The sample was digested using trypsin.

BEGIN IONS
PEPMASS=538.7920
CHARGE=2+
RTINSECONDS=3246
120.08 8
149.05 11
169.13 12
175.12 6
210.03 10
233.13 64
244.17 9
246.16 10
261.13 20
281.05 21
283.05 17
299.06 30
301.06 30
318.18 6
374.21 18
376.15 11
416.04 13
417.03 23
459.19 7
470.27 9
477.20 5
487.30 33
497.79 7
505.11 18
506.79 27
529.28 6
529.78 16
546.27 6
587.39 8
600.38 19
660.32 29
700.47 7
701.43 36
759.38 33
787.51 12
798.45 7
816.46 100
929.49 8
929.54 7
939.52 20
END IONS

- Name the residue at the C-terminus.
  R (arginine).

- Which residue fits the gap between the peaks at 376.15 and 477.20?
  A difference of 101.05 is observed; it matches threonine (T), residue mass 101.05.

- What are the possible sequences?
  M(ox)LDTLLQAR, probability 99%

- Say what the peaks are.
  [(816.46, "y(7)"), (233.13, "a(2)"), (701.43, "y(6)"), (487.30, "y(4)"), (506.79, "prec-64^2+"), (261.13, "b(2)"), (600.38, "y(5)"), (374.21, "y(3)"), (529.78, "prec-18^2+"), (376.15, "b(3)"), (246.16, "y(2)"), (470.27, "y(4)-17"), (929.54, "y(8)"), (798.45, "y(7)-18"), (459.19, "b(4)-18"), (175.12, "y(1)"), (477.20, "b(4)")]

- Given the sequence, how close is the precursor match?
  A theoretical m/z of 538.7921 puts the error at -0.1 ppm.